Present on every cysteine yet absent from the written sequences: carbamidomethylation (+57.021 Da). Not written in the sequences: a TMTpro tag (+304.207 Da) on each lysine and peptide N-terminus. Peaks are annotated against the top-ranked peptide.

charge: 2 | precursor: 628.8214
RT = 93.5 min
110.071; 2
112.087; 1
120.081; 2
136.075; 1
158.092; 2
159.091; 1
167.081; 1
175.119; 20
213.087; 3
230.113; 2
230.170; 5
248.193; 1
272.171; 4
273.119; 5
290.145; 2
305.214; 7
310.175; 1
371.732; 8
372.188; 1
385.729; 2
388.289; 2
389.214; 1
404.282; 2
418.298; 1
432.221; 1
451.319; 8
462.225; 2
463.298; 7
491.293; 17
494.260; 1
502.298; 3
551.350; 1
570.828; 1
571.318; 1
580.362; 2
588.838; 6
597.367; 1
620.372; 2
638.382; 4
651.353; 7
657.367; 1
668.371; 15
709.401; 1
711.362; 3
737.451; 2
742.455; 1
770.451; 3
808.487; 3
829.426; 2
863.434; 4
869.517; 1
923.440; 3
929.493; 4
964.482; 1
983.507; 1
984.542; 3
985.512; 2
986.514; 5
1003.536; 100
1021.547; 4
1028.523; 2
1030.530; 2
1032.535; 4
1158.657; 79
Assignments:
y1 +R	175.12
y2 +D	290.15
y3 +V	389.21
y4 +L	502.30
b1 +W	491.29
y1-NH3	158.09
y2-NH3	273.12
y3-NH3	372.19
y5-H3PO4	571.32
y6-H3PO4	668.37
b3-H3PO4	657.37
b4-H3PO4	770.45
b5-H3PO4	869.52
b6-H3PO4	984.54
a1	463.30
immonium R-NH3	112.09
immonium W	159.09
tag ion	305.21
Rank 1: WPS[+79.9663]LVDR
Estimated probability: 99%
Close rivals: none
PTMs: phosphorylation on S3
Molecular formula: C48[13C]7H87N12[15N]2O17P
Monoisotopic mass: 1255.6287 Da
Backbone bonds with an ion: 5 of 6
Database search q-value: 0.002
Stretches of unproven order: P2-S3

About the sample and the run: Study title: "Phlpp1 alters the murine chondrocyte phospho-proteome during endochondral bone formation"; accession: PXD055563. The origin of the sample is Mus musculus. Protease for the digest: trypsin. Instrument of acquisition: Orbitrap Fusion Lumos.